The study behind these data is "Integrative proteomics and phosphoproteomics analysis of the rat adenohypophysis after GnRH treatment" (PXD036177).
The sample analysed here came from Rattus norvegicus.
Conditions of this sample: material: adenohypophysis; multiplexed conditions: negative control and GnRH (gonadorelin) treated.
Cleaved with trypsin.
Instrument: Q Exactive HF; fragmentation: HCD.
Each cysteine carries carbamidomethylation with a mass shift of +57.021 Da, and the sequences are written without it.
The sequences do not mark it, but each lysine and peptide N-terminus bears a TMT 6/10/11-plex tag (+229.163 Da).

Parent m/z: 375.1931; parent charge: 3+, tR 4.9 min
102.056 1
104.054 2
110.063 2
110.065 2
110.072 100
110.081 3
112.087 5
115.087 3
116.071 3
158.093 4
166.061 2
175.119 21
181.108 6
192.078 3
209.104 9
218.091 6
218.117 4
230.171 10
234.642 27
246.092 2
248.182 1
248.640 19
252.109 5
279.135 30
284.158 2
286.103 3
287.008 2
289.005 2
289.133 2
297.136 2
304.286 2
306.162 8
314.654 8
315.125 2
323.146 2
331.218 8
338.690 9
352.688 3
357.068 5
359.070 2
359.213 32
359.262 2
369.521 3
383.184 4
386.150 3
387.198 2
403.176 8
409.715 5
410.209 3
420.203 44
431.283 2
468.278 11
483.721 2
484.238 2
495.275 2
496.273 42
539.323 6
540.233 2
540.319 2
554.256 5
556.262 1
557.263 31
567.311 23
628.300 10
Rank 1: EHAHNMR (confident, 99%)
Modifications: only the fixed ones
Molecular formula: C43[13C]4H75N16[15N]O13S
Cleavages seen: 6 of 6
Protein match: Elongation factor 2 (Eef2, P05197)
Precursor neutral mass: 1122.557 Da
Matched peaks:
110.072	imm H
420.203	y3
496.273	b2
359.213	b1
557.263	y4
279.135	y4(2+)
567.311	b3
175.119	y1
248.640	b2(2+)
468.278	a2
230.171	whole tag
628.300	y5
209.104	int. HA
403.176	y3-NH3
314.654	y5(2+)
331.218	a1
306.162	y2
181.108	int. HA-CO
112.087	imm R-NH3
252.109	int. HN
383.184	y6(2+)
158.093	y1-NH3
369.521	precursor-NH3(3+)
352.688	b4(2+)
289.133	y2-NH3
540.233	y4-NH3
284.158	b3(2+)
323.146	int. AHN
246.092	int. NM
104.054	imm M
102.056	imm E